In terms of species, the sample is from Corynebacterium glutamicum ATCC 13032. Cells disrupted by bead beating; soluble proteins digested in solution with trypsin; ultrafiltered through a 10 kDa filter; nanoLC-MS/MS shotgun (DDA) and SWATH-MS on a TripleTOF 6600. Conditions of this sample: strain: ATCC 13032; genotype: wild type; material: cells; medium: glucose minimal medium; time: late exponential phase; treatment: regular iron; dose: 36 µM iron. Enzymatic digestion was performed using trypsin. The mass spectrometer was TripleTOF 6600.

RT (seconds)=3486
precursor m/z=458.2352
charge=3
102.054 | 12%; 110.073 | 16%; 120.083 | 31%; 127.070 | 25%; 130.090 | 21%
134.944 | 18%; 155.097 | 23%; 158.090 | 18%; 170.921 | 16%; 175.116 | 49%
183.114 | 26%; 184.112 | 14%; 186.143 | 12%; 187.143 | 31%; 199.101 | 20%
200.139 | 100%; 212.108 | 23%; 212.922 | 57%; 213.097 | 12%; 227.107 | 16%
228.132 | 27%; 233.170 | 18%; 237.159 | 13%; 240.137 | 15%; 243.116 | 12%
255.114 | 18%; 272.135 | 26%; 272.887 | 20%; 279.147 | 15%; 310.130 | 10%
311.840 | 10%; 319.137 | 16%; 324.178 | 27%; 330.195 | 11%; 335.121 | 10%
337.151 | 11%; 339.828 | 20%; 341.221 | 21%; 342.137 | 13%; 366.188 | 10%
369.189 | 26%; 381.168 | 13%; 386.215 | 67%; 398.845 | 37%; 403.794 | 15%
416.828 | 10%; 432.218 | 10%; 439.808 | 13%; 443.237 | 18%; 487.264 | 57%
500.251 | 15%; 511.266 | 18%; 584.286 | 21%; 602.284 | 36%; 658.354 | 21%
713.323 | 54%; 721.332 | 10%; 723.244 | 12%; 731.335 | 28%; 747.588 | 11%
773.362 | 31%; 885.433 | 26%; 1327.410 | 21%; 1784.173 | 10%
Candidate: NLLFGPEDTPNR - secure, 99%
Mods: none | Formula: C60H93N17O20 | Error: +4.0 ppm | Matched intensity: 40% | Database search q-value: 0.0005 | Organism: Corynebacterium glutamicum | Observed mass: 1371.684 Da | Order taken from the database: N1-L2, F4-P6, P10-N11
Peaks accounted for: y1+ at 175.116, y3+ at 386.215, y4+ at 487.264, y5+ at 602.284, y6+ at 731.335, b2+ at 228.132, b3+ at 341.221, y1-NH3+ at 158.090, y2-NH3+ at 272.135, y3-NH3+ at 369.189, y5-H2O+ at 584.286, y6-H2O+ at 713.323, a2+ at 200.139, imm(E) at 102.054, imm(F) at 120.083